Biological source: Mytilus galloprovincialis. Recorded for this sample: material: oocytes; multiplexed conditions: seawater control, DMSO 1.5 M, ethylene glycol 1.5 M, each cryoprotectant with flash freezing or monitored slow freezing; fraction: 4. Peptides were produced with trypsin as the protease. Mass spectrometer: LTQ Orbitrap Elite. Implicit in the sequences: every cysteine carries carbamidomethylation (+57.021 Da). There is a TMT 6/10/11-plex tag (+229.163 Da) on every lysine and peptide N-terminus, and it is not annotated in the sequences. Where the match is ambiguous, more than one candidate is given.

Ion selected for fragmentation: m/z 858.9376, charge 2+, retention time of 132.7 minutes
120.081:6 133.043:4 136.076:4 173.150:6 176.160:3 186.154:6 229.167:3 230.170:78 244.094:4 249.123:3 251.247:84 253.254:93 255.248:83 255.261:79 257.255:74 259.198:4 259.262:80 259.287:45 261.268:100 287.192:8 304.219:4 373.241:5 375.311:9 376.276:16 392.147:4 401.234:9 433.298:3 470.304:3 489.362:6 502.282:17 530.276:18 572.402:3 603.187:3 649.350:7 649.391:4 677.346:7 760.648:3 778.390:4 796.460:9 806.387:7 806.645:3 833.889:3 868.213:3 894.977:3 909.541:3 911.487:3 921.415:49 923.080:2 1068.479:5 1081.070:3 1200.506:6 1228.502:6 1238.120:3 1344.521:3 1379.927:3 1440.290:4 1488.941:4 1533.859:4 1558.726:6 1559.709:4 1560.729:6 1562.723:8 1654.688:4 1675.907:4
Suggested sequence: GNEFEDFCLK (near certain)
Bond coverage: 9 of 9
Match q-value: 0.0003
Protein's organism: Mytilus galloprovincialis
Fragment assignments: {"230.170": "tag ion", "921.415": "b6", "530.276": "b3", "502.282": "a3", "376.276": "y1", "796.460": "y4", "401.234": "b2", "287.192": "b1", "677.346": "b4", "806.387": "b5", "649.350": "a4", "120.081": "imm F", "489.362": "y2", "1068.479": "b7", "373.241": "a2", "778.390": "a5", "259.198": "a1", "649.391": "y3", "133.043": "imm C(cam)", "911.487": "y5"}